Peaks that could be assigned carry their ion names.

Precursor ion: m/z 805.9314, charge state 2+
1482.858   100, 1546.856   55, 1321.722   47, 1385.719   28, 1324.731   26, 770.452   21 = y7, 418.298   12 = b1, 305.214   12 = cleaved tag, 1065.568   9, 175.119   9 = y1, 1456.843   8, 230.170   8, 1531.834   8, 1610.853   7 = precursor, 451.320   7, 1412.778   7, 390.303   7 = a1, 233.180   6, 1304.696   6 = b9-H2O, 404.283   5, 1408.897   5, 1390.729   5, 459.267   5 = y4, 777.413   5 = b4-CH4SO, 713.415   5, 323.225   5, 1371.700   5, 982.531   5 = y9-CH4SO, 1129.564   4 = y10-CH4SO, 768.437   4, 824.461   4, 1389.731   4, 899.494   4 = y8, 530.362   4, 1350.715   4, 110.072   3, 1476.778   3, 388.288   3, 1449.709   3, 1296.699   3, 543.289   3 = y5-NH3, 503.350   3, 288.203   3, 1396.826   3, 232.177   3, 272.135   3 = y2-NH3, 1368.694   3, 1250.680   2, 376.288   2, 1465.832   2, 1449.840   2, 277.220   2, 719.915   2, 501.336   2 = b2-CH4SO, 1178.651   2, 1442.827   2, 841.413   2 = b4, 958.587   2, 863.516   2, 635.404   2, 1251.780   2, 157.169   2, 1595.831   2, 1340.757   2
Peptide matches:
- (tmtpro)-LM(ox)M(ox)EPLTGLNR - 90%
Calculated mass: 1609.8492 Da | Precursor mass error: -0.6 ppm | Share of listed intensity explained: 20% | Protein match: Heterogeneous nuclear ribonucleoprotein Q isoform X1 (SYNCRIP, A0A9F2NCB4) | Residues: 193-203 | Protein's organism: Python bivittatus | Measured neutral mass: 1609.848 Da | Order not fixed by the main ion series: P5-T7, G8-N10

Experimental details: In terms of species, the sample is from Python bivittatus. Recorded for this sample: material: heart ventricle tissue; mixed: pooled feeding timepoints (TMT multiplex). Protein digestion was performed with trypsin. The mass spectrometer was Q Exactive HF-X. Fragments with a clear isotope pattern were recalculated as singly charged ions.